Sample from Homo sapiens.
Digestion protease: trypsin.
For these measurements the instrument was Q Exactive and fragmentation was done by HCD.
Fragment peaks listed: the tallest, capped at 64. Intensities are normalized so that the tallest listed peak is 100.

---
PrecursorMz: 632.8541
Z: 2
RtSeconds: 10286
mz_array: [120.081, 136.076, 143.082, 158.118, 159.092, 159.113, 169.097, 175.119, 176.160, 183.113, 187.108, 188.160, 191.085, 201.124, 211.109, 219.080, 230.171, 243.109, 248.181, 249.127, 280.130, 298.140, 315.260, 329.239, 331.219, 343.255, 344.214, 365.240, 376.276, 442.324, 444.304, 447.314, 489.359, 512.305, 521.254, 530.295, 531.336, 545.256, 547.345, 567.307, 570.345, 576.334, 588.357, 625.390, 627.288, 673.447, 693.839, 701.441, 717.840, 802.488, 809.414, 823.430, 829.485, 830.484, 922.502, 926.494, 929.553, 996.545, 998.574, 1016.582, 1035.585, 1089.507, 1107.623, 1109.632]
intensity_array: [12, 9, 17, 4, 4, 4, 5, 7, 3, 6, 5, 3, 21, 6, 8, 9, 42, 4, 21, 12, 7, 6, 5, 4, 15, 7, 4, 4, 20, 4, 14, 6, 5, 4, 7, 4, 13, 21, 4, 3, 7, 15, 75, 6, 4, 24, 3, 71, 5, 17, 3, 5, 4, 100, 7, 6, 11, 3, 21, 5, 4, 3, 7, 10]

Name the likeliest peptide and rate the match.
[TMT6plex]-TLSGLEVSMV
Assignment confidence: almost certain

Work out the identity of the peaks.
y2 249.127
b1 331.219
b2 444.304
b3 531.336
b4 588.357
b5 701.441
b6 830.484
b7 929.553
b8 1016.582
b4-H2O 570.345
b8-H2O 998.574
a5 673.447
a6 802.488
int. VS-CO 159.113
int. VS-H2O 169.097
int. LS-H2O 183.113
int. VS 187.108
int. SM-CO 191.085
int. LS 201.124
int. SM 219.080
whole tag 230.171

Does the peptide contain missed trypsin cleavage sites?
There are none.

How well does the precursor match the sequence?
m/z (calc) = 632.8546; error = -0.9 ppm.

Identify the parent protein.
Glutathione reductase, mitochondrial (GSR, P00390), residues 301 to 310.